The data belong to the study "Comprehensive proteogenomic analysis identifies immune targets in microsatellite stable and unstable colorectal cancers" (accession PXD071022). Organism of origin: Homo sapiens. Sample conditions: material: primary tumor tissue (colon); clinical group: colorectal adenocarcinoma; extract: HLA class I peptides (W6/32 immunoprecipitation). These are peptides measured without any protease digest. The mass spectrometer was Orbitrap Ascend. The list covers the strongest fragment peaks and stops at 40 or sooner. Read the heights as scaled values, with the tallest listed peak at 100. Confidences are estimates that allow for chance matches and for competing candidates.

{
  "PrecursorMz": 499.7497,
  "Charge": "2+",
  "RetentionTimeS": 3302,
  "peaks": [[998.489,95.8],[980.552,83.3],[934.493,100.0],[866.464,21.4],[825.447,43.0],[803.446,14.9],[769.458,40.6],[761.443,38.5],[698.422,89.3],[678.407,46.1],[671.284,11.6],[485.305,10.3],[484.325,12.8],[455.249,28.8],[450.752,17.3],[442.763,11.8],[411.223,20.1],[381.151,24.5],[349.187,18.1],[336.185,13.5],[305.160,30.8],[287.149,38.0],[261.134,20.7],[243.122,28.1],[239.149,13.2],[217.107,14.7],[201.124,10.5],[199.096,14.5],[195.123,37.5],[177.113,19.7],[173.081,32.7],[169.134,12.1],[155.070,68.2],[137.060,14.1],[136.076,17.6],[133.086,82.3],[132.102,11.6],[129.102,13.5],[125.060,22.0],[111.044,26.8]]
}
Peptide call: [Acetyl]-MM[Oxidation]GHRPVL - high
Precursor mass error: +1.1 ppm | Share of listed intensity explained: 20% | Backbone bonds with an ion: 5 of 7 | Source protein: T-complex protein 1 subunit gamma (CCT3, P49368) | Location: 1-8 | Protein's organism: Homo sapiens | Neutral mass: 997.485 Da | Residues the ladder does not order: G3-H4, P6-V7
Peak assignments: y1 132.102, y4 484.325, b5 671.284, y6 678.407, y7-CH4SO 761.443, y7 825.447, parent 998.489